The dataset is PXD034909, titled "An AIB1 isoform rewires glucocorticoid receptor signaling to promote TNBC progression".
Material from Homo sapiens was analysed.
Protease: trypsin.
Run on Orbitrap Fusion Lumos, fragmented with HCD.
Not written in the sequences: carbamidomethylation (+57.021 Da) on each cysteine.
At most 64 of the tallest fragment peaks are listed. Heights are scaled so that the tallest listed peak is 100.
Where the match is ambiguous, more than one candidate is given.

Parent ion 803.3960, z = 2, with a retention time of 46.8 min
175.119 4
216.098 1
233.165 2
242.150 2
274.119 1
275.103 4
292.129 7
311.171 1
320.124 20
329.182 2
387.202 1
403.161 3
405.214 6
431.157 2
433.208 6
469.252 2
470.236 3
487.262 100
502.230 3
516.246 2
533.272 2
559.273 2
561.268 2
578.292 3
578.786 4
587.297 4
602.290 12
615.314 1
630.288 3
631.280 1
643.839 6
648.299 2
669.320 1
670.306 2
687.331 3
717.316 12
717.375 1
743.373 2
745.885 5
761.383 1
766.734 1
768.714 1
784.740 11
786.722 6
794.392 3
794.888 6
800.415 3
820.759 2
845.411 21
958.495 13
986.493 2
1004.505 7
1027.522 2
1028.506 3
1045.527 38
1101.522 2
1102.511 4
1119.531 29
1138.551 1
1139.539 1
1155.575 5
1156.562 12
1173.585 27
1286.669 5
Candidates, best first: no peptide assigned